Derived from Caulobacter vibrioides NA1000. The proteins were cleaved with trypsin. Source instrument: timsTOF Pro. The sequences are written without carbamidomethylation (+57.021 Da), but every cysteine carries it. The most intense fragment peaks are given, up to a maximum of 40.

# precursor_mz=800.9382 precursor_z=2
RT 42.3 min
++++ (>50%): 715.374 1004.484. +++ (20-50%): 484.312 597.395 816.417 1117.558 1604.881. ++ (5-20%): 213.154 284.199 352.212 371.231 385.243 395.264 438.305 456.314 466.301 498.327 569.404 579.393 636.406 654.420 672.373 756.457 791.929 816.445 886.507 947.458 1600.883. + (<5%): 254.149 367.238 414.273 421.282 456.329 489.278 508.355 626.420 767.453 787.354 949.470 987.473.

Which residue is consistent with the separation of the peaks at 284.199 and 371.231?
Observed 87.032, residue mass 87.032, matched to serine (S).

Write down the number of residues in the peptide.
15 residues.

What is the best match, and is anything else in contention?
VLASLLGMTPENLSR
Chance of being right: 99%

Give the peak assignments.
1004.484	y9
715.374	y6
1117.558	y10
484.312	b5
816.417	y7
597.395	b6
654.420	b7
947.458	y8
1600.883	prec
466.301	b5-H2O
284.199	b3
579.393	b6-H2O
791.929	prec-H2O²⁺
886.507	b9
371.231	b4
385.243	internal-LASL
636.406	b7-H2O
569.404	a6
987.473	y9-NH3
767.453	b8-H2O
489.278	y4
626.420	a7

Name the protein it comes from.
CRP-family transcription regulator FtrB (ftrB, A0A0H3C866), residues 180 to 194.

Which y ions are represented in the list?
y4, y6, y7, y8, y9 and y10.

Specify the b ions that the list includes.
b3, b4, b5, b6, b7 and b9.